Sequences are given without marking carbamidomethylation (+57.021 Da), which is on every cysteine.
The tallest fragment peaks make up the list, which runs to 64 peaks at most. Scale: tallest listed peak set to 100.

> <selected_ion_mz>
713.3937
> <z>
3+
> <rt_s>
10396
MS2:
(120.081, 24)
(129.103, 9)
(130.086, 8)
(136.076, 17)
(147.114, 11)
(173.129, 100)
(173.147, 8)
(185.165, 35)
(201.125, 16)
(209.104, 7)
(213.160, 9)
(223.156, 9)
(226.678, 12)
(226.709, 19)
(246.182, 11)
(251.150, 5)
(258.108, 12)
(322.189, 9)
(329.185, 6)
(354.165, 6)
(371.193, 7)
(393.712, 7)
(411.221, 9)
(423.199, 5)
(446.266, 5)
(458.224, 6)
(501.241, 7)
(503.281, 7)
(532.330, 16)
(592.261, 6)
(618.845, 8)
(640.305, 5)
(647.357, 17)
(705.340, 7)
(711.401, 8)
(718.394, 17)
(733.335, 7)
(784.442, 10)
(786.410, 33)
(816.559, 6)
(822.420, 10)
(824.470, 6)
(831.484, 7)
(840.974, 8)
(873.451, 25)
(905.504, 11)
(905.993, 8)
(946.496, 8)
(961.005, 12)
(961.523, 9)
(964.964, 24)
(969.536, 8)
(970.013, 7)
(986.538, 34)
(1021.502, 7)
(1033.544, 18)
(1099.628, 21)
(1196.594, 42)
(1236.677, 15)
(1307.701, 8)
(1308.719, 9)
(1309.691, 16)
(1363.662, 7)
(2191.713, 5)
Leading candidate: SLQELFLAHILSPWGAEVK, 0.99
Chemical formula: C101H156N24O27
Theoretical neutral mass: 2137.1572 Da
Precursor mass error: +1.0 ppm
Order taken from the database: S1-L2, P13-W14, A16-E17
Peaks accounted for: y1 = 147.114; y2 = 246.182; y4 = 446.266; y5 = 503.281; y7 = 786.410; y7^2 = 393.712; y8 = 873.451; y9 = 986.538; y10 = 1099.628; y11 = 1236.677; y11^2 = 618.845; y12 = 1307.701; y14^2 = 784.442; y15^2 = 840.974; y16^2 = 905.504; y17^2 = 969.536; b2 = 201.125; b3 = 329.185; b4 = 458.224; b6 = 718.394; y1-H2O = 129.103; y1-NH3 = 130.086; y17-NH3^2 = 961.005; a2 = 173.129; int. AH = 209.104; int. HI-CO = 223.156; int. HI = 251.150; int. QE = 258.108; int. LAH = 322.189; int. LQE = 371.193; imm F = 120.081
Probably co-isolated: VLYFGDHLYSDLADLMLR, charge 3, m/z 714.36; its peaks: b2 = 213.160; y4 = 532.330; y5 = 647.357; y7 = 831.484; y9 = 1033.544; y11 = 1309.691

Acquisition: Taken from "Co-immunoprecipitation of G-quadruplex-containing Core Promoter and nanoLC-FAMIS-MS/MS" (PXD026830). This one is from Homo sapiens. Recorded for this sample: strain: HEK293T; material: nuclear extract; extract: pull-down with biotinylated G4-containing core promoter DNA; treatment: TMPyP4; dose: 20 µM. The protease here was trypsin. Spectra from Orbitrap Exploris 480, fragmentation method HCD.